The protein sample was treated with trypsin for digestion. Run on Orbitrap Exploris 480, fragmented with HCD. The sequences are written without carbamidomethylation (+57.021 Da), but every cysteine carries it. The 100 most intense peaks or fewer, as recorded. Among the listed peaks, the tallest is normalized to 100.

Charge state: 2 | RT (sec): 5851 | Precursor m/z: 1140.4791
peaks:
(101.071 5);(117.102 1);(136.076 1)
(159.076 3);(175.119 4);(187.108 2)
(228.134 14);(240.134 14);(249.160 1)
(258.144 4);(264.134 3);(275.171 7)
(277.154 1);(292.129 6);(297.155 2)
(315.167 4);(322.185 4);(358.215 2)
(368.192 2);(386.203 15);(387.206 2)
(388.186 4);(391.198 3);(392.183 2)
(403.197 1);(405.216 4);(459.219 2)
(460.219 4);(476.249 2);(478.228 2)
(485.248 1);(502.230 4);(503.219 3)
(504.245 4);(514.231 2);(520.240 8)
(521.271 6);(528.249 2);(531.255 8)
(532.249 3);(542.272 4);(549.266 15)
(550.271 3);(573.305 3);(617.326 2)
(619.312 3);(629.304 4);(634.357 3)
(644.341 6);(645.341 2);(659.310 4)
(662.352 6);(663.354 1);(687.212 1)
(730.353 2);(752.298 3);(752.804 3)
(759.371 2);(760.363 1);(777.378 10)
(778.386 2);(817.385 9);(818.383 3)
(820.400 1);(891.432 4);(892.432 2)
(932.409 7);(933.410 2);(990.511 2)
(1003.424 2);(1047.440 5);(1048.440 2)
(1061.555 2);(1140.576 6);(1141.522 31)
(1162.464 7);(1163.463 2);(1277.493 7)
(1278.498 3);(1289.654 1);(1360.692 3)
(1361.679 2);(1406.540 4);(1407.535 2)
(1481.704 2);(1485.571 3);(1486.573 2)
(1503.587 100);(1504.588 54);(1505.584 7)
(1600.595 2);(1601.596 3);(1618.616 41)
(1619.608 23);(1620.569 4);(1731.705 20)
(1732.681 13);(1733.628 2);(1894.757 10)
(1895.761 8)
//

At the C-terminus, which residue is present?
It is arginine (R).

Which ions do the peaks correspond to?
y1 +R: 175.119
y2 +F: 322.185
y3 +Y: 485.248
y4 +G: 542.272
y5 +S: 629.304
y6 +T: 730.353
y7 +S: 817.385
y8 +D: 932.409
y9 +D: 1047.440
y10 +D: 1162.464
y11 +D: 1277.493
y12 +E: 1406.540
y13 +P: 1503.587
y13 2+: 752.298
y14 +D: 1618.616
y15 +L: 1731.705
y16 +Y: 1894.757
b2 +AS: 159.076
b3 +V: 258.144
b4 +Q: 386.203
b5 +Y: 549.266
b6 +L: 662.352
b7 +D: 777.378
y13-H2O: 1485.571
y14-H2O: 1600.595
y14-NH3: 1601.596
b3-H2O: 240.134
b4-H2O: 368.192
b5-H2O: 531.255
b6-H2O: 644.341
b7-H2O: 759.371
a5: 521.271
a6: 634.357
internal SV: 187.108
internal VQ: 228.134
internal YL-CO: 249.160
internal QY-CO: 264.134
internal YL: 277.154
internal QY: 292.129
internal SVQ-H2O: 297.155
internal SVQ: 315.167
internal VQY: 391.198
internal YLD: 392.183
internal QYL: 405.216
internal SVQY: 478.228
internal QYLD: 520.240
internal PEDDDD: 687.212
Q immonium: 101.071
Y immonium: 136.076
b4 isotope: 387.206
b5 isotope: 550.271
b6-H2O isotope: 645.341
b6 isotope: 663.354
y13 2+ isotope: 752.804
b7 isotope: 778.386
y7 isotope: 818.383
y8 isotope: 933.410
y9 isotope: 1048.440
y10 isotope: 1163.463
y11 isotope: 1278.498
y12 isotope: 1407.535
y13-H2O isotope: 1486.573
y13 isotope: 1504.588
y13 2nd isotope: 1505.584
y14 isotope: 1619.608
y16 isotope: 1895.761

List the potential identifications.
- ASVQYLDPEDDDDSTSGYFR - very strong, 99%

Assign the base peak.
The peak at m/z 1503.587 is assigned to y13, which represents the last 13 residues (PEDDDDSTSGYFR), charge 1+.

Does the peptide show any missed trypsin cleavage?
Missed sites: 0.

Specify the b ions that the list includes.
b2, b3, b4, b5, b6 and b7.

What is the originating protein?
Porin (ropA2, Q1MJ66, Rhizobium johnstonii), residues 316 to 335.